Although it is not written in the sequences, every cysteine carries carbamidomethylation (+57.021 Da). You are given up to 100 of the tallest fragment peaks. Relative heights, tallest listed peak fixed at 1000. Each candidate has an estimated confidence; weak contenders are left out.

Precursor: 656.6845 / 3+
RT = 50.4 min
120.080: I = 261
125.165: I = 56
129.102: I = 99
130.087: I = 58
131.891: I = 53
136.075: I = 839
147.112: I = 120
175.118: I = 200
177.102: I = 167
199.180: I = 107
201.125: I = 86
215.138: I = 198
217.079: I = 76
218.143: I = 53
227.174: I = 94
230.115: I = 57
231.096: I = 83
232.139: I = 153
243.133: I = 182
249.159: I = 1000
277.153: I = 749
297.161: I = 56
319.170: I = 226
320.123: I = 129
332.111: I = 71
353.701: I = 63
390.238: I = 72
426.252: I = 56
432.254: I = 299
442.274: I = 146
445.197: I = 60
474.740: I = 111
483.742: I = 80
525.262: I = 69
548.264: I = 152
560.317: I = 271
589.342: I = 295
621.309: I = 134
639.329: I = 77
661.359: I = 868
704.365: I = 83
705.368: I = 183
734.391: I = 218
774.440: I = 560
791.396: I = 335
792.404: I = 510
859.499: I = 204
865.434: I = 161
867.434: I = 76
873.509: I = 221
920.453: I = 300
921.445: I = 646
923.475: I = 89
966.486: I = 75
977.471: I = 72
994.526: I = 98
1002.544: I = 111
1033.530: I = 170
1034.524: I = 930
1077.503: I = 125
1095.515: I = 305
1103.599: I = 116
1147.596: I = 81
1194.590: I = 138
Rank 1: VQHQQLMTEVITQLSGR
Probability correct: 0.99
Precursor error: +3.0 ppm | Share of listed intensity explained: 33% | Backbone bonds with an ion: 12 of 16 | From protein: Cullin-1 (cul-1, Q17389) | Position in protein: 729-745
Labelled peaks:
175.118  y1
232.139  y2
319.170  y3
432.254  y4
474.740  b8-H2O++
483.742  b8++
548.264  b9++
560.317  y5
621.309  b5
661.359  y6
734.391  b6
774.440  y7
865.434  b7
873.509  y8
966.486  b8
1002.544  y9
1077.503  b9-H2O
1095.515  b9
1103.599  y10
1194.590  b10

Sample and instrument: Sample species: Caenorhabditis elegans. Sample details: material: embryos; treatment: heat stress (26 °C); extract: GFP-Trap immunoprecipitation. enzyme=trypsin. Acquired on Orbitrap Exploris 480 with HCD.